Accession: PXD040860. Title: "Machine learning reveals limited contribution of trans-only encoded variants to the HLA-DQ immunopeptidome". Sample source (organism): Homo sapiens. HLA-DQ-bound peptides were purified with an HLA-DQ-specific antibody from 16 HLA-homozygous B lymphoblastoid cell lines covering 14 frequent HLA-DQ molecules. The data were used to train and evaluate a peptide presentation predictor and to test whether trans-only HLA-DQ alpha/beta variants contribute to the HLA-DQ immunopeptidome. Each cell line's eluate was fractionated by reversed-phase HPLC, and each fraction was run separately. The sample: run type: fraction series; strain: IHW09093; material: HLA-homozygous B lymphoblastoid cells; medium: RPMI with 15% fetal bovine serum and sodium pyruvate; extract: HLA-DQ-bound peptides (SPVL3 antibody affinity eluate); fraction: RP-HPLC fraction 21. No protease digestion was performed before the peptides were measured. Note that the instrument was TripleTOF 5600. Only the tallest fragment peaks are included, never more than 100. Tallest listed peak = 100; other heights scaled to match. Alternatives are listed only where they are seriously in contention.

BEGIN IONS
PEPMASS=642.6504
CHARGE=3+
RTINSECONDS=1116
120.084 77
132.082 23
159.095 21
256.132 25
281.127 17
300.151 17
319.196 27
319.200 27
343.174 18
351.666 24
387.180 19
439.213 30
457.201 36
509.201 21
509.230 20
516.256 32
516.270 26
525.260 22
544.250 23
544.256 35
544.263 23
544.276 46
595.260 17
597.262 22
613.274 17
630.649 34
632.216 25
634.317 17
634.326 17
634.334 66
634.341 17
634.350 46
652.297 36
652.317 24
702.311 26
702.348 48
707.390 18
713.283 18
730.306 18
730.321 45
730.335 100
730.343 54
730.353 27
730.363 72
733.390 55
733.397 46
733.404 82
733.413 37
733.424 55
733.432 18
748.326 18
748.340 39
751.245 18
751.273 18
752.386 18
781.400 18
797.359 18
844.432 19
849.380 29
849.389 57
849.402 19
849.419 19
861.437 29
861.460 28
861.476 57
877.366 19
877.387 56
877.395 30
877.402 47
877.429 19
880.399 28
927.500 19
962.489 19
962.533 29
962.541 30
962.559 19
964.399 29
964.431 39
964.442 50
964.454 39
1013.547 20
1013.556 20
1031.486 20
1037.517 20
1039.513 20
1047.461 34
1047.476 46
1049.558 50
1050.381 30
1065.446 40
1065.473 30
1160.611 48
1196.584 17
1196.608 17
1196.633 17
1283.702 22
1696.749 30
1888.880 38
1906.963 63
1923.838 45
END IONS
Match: RGENSWFSTQVDTVATK (0.99)
Mods: none | Formula: C83H128N24O29 | Calculated monoisotopic mass: 1924.9279 Da | Error: +0.8 ppm | Protein match: Amino acid transporter heavy chain SLC3A2 (SLC3A2, P08195)
Fragment matches: {"y10": 1049.558, "b6": 730.321, "b8": 964.431, "y7": 733.413, "b4": 457.201, "b9-H2O": 1047.461, "a5": 516.256, "b9": 1065.473, "b7": 877.395, "b7^2+": 439.213, "y9": 962.533, "y8": 861.460, "y3": 319.196, "y10-H2O^2+": 516.270, "b5": 544.250, "b10^2+": 597.262, "y10^2+": 525.260, "a7": 849.402, "y8-NH3": 844.432, "b3": 343.174, "b6-NH3": 713.283, "y11": 1196.608, "y6": 634.341}